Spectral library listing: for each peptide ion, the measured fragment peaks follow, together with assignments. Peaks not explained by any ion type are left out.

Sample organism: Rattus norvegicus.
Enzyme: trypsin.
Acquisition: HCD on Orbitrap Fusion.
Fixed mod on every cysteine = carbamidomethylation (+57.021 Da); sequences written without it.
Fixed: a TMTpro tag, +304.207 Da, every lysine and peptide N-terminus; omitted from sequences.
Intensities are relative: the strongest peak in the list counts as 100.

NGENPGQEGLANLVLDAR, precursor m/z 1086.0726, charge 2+
- 158.093 | 6 [y1-NH3+]
- 175.119 | 20 [y1+]
- 212.103 | 3 [int(NP)]
- 229.130 | 9 [y2-NH3+]
- 246.156 | 100 [y2+]
- 258.109 | 4 [int(QE)]
- 283.141 | 10 [int(PGQ)]
- 299.172 | 4 [int(LAN)]
- 305.215 | 8 [whole tag]
- 419.258 | 16 [b1+]
- 476.279 | 8 [b2+]
- 573.336 | 4 [y5+]
- 577.327 | 8 [a3+]
- 605.322 | 20 [b3+]
- 686.418 | 4 [y6+]
- 691.367 | 5 [a4+]
- 719.365 | 43 [b4+]
- 871.499 | 6 [y8+]
- 1001.501 | 5 [b7+]
- 1041.607 | 18 [y10+]
- 1077.560 | 4 [precursor-NH3++]
- 1130.538 | 4 [b8+]
- 1170.647 | 4 [y11+]
- 1355.725 | 5 [y13+]
- 1452.779 | 12 [y14+]
- 1566.823 | 5 [y15+]
Conf.: confident, 99%

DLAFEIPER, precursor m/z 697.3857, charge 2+
- 120.081 | 42 [imm. F]
- 158.093 | 16 [y1-NH3+]
- 175.119 | 100 [y1+]
- 305.215 | 62 [whole tag]
- 384.188 | 45 [y3-NH3+]
- 401.215 | 38 [y3+]
- 420.242 | 53 [b1+]
- 514.299 | 92 [y4+]
- 533.326 | 21 [b2+]
- 604.363 | 51 [b3+]
- 751.431 | 27 [b4+]
- 852.479 | 11 [a5+]
- 880.474 | 41 [b5+]
- 974.531 | 74 [y8+]
Conf.: confident, 99%

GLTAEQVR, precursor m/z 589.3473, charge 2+
- 157.109 | 5 [y1-H2O+]
- 158.093 | 27 [y1-NH3+]
- 175.119 | 100 [y1+]
- 257.161 | 8 [y2-NH3+]
- 274.188 | 12 [y2+]
- 302.135 | 5 [int(TAE)]
- 305.215 | 16 [whole tag]
- 329.145 | 6 [int(AEQ)]
- 362.236 | 21 [b1+]
- 384.236 | 5 [y3-H2O+]
- 385.220 | 6 [y3-NH3+]
- 402.246 | 41 [y3+]
- 447.325 | 5 [a2+]
- 475.320 | 14 [b2+]
- 531.289 | 5 [y4+]
- 558.358 | 12 [b3-H2O+]
- 576.368 | 26 [b3+]
- 602.327 | 8 [y5+]
- 629.394 | 6 [b4-H2O+]
- 647.405 | 25 [b4+]
- 703.376 | 7 [y6+]
- 776.448 | 26 [b5+]
- 904.506 | 14 [b6+]
Conf.: confident, 99%